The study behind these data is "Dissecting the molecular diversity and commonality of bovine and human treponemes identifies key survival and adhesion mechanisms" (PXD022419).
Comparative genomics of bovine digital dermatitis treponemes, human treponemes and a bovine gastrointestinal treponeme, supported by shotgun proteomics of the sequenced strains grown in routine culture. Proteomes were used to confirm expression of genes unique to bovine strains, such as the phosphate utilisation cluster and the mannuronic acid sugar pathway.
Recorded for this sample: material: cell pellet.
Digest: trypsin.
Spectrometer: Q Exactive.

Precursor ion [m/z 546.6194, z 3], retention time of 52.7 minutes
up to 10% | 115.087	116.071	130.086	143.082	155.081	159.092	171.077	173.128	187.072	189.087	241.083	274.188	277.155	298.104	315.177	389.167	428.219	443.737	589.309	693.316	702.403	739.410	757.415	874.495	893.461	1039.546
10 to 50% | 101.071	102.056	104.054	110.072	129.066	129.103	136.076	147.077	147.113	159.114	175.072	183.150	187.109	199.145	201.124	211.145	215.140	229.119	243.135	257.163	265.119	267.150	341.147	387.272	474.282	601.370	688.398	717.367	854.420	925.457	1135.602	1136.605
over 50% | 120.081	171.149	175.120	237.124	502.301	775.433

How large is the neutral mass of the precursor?
1636.836 Da [(m/z − 1.00728) × 3].

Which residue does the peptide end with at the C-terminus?
R (arginine).

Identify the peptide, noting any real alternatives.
{"TYLEEGAVSSVDIVR": "very strong"}

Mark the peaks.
{"internal GA-CO": 101.071, "immonium E": 102.056, "internal GA": 129.066, "immonium Y": 136.076, "internal SS-CO": 147.077, "internal VS-CO": 159.114, "internal SS": 175.072, "y1": 175.120, "internal EG": 187.072, "internal VS": 187.109, "internal DI-CO": 201.124, "internal LE-CO": 215.140, "internal DI": 229.119, "a2": 237.124, "internal LE": 243.135, "y2-NH3": 257.163, "b2": 265.119, "y2": 274.188, "internal YL": 277.155, "y3": 387.272, "internal SSVD": 389.167, "y4": 502.301, "y5": 601.370, "y6": 688.398, "b6": 693.316, "y7-H2O": 757.415, "y7": 775.433, "y8": 874.495}

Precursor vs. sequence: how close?
The calculated value is m/z 546.6175, and the resulting error is +3.4 ppm.